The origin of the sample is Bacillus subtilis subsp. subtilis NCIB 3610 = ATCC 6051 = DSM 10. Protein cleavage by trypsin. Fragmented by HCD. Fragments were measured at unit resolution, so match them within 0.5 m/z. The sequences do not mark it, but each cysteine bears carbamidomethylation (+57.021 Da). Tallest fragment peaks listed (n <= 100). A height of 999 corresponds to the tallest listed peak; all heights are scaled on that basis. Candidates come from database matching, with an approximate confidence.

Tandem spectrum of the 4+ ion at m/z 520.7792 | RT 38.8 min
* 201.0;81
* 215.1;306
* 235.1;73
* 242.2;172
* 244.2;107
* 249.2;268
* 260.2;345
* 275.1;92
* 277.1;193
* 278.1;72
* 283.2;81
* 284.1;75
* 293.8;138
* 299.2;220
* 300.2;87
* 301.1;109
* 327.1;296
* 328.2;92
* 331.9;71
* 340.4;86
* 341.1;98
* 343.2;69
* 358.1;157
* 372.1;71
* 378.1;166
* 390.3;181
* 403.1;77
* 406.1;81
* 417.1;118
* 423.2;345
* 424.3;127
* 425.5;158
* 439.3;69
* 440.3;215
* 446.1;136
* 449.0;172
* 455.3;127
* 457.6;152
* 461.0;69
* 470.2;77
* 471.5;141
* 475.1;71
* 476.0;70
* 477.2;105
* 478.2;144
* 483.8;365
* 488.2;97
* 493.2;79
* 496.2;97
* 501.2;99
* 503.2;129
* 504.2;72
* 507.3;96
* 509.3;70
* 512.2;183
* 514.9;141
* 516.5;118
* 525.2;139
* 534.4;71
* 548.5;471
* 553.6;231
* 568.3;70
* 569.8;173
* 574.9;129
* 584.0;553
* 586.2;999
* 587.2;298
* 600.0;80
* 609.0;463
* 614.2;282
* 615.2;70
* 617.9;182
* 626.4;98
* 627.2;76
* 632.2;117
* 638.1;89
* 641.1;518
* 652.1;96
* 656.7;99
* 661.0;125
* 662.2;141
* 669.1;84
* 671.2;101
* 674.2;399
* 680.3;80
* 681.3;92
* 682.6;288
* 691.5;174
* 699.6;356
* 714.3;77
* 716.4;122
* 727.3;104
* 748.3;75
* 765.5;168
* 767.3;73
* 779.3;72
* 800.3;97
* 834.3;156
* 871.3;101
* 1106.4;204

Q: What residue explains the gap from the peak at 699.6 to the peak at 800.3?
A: With a residue mass of 101.0, threonine (T) matches the gap of 100.7.

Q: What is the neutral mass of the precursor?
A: With 1.00728 as the proton mass, (m/z − 1.00728) × 4 = 2079.088 Da.

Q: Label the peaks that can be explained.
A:
260.2: y2 +IK
423.2: y3 +Y
586.2: y4 +Y
293.8: y4 2+
699.6: y5 +L
800.3: y6 +T
509.3: y14 3+
343.2: b3 +KVD
626.4: b6 +IVA
548.5: b11 2+
584.0: b12 2+ +A
641.1: b13 2+ +N
691.5: b14 2+ +T
568.3: y4-H2O
439.3: b4-NH3
516.5: parent-H2O 4+
424.3: y3 isotope
587.2: y4 isotope

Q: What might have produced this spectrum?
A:
- KVDIVAHSMGGANTLYYIK: 99%

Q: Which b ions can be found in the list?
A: b3, b6, b11, b12, b13 and b14.